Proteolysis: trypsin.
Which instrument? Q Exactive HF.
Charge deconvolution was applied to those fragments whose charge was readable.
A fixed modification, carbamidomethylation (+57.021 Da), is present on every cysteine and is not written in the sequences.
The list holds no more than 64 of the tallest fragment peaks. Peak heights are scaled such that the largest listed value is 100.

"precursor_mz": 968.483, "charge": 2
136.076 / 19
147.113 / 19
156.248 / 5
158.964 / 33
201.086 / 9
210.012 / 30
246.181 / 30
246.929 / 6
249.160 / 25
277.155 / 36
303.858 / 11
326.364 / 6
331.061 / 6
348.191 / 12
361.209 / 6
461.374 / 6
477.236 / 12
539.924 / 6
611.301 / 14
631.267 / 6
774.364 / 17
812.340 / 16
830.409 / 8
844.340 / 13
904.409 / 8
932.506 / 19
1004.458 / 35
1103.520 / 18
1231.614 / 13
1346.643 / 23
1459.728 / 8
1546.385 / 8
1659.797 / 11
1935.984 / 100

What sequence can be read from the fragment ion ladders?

A precursor at m/z 968.483 with charge 2+ means a neutral mass of 1934.951 Da.

y fragments, read from the C-terminus, starting with one water and one proton (19.018):
y1 147.113: +128.095 = K
y2 246.181: +99.068 = V
y3 361.209: +115.028 = D
y5 611.301: +250.092 = a gap that could be S + Y
y6 774.364: +163.063 = Y
y8 1004.458: +230.094 = a gap that could be E + T, or M + V
y9 1103.520: +99.062 = V
y10 1231.614: +128.094 = K
y11 1346.643: +115.029 = D
y12 1459.728: +113.085 = L/I
y14 1659.797: +200.069 = a gap that could be A + E
From the last y ion up to MH+: 276.16 = a gap that could be L/I + Y

b ladder, read from the N-terminal end, beginning with a proton (1.007):
b2 277.155: +276.148 = a gap that could be L/I + Y
b3 348.191: +71.036 = A
b4 477.236: +129.045 = E
b 932.506: +455.270 = an unresolved gap

These singly charged ions give only part of the sequence: {276.148}AELDKV{230.094}Y{250.092}DVK. I and L are not distinguished.

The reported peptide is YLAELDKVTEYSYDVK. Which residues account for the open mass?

The gap of 276.148 is YL, calculated 276.147.
The gap of 230.094 is TE, calculated 230.090.
The gap of 250.092 is SY, calculated 250.095.
The peptide's calculated mass is 1934.951 Da.

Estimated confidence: high
Peaks accounted for: 136.076 [imm Y], 147.113 [y1], 201.086 [AE internal], 246.181 [y2], 249.160 [a2], 277.155 [b2], 348.191 [b3], 361.209 [y3], 477.236 [b4], 611.301 [y5], 774.364 [y6], 830.409 [y14²⁺], 932.506 [b8], 1004.458 [y8], 1103.520 [y9], 1231.614 [y10], 1346.643 [y11], 1459.728 [y12], 1659.797 [y14]